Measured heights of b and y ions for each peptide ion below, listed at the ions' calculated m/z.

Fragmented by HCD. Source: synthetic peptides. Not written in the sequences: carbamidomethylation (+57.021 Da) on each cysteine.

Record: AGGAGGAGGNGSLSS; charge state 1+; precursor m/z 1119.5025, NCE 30
186.087;23 b3
257.124;19 b4
314.146;39 b5
371.167;100 b6
442.204;76 b7
499.226;51 b8
556.247;80 b9
621.284;32 y7
670.290;98 b10
678.305;82 y8
727.312;72 b11
749.342;47 y9
814.344;59 b12
863.385;53 y11
927.428;31 b13
934.422;28 y12
991.444;44 y13
1014.460;32 b14

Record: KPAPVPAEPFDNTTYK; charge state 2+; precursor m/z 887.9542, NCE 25
147.113;15 y1
226.155;35 b2
297.192;67 b3
310.176;37 y2
394.245;4 b4
411.224;17 y3
493.313;91 b5
512.271;7 y4
590.366;2 b6
626.314;58 y5
632.322;2 b12^2
641.801;33 y11^2
661.403;7 b7
682.846;7 b13^2
691.335;3 y12^2
733.370;9 b14^2
739.862;15 y13^2
741.341;5 y6
775.380;44 y14^2
790.446;39 b8
814.901;11 b15^2
823.907;57 y15^2
985.463;49 y8
1034.567;4 b10
1114.505;7 y9
1149.594;34 b11
1185.542;4 y10
1263.637;6 b12
1282.595;100 y11
1364.684;7 b13
1381.663;4 y12
1465.732;14 b14
1478.716;53 y13
1549.753;24 y14
1628.796;7 b15
1646.806;6 y15

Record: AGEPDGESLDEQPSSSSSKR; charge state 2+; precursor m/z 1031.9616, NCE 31
129.066;5 b2
175.119;14 y1
303.214;4 y2
355.161;3 b4
390.246;5 y3
470.188;6 b5
477.278;6 y4
527.210;5 b6
564.310;7 y5
651.342;8 y6
656.252;15 b7
704.339;4 y13^2
738.374;5 y7
743.284;5 b8
797.371;24 y15^2
835.427;100 y8
854.885;4 y16^2
856.368;5 b9
903.411;84 y17^2
963.485;22 y9
967.932;6 y18^2
971.395;18 b10
996.443;3 y19^2
1092.528;30 y10
1100.438;5 b11
1207.555;25 y11
1228.496;8 b12
1320.639;11 y12
1407.671;28 y13
1536.714;4 y14
1593.735;6 y15
1708.762;3 y16
1805.815;4 y17

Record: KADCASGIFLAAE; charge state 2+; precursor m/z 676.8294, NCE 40
148.060;86 y1
200.139;2 b2
219.098;57 y2
290.135;5 y3
315.166;7 b3
402.189;3 b8^2
475.197;3 b4
475.724;3 b9^2
546.234;8 b5
633.266;7 b6
690.288;40 b7
803.372;100 b8
950.440;87 b9
1063.524;9 b10
1134.561;2 b11

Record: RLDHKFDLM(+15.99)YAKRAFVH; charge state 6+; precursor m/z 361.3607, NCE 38
156.077;100 y1
255.145;6 y2
261.643;5 b4^2
270.192;13 b2
276.833;1 y7^3
304.828;4 b7^3
315.180;2 y5^2
325.690;15 b5^2
379.227;4 y6^2
385.219;59 b3
399.224;9 b6^2
402.214;1 y3
414.746;10 y7^2
456.738;8 b7^2
473.251;3 y4
496.277;3 y8^2
505.259;2 y12^3
513.280;2 b8^2
522.278;18 b4
629.352;2 y5
650.373;3 b5
757.447;2 y6
828.484;3 y7
912.469;1 b7
991.547;1 y8

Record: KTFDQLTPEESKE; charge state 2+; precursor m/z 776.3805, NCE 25
148.060;13 y1
230.150;13 b2
276.155;22 y2
363.187;37 y3
377.218;9 b3
492.245;100 b4
620.304;8 b5
702.854;19 b12^2
712.333;30 y12^2
733.388;20 b6
819.373;37 y7
834.436;88 b7
932.457;17 y8
1060.516;82 y9
1060.531;82 b9
1175.543;25 y10
1189.573;48 b10
1276.606;28 b11
1322.611;25 y11
1423.659;16 y12

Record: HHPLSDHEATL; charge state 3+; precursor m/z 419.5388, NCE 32
132.102;42 y1
138.066;2 b2^2
233.150;13 y2
243.135;2 b4^2
275.125;100 b2
344.164;8 b6^2
372.178;1 b3
412.694;37 b7^2
477.215;41 b8^2
485.262;2 b4
512.733;20 b9^2
572.294;23 b5
687.321;23 b6
824.380;4 b7

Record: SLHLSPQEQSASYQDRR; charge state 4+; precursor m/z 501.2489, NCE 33
166.114;8 y2^2
175.119;12 y1
201.123;3 b2
223.627;1 y3^2
269.653;2 b5^2
287.656;1 y4^2
318.179;15 b6^2
331.220;28 y2
338.182;38 b3
369.188;5 y5^2
382.208;8 b7^2
412.704;18 y6^2
446.247;1 y3
446.730;6 b8^2
448.223;28 y7^2
451.266;20 b4
488.899;4 y12^3
491.739;100 y8^2
510.759;1 b9^2
517.910;1 y13^3
538.298;59 b5
554.275;1 b10^2
555.768;56 y9^2
574.306;1 y4
620.289;58 y10^2
635.351;5 b6
684.319;4 y11^2
732.845;1 y12^2
737.369;1 y5
763.410;10 b7
776.361;1 y13^2
824.401;1 y6
832.903;1 y14^2
892.452;3 b8
982.470;1 y8

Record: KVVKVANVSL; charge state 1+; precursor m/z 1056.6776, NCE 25
327.239;4 b3
455.334;7 b4
554.402;17 b5
625.440;13 b6
730.446;8 y7
739.482;13 b7
829.514;4 y8
838.551;100 b8
925.583;24 b9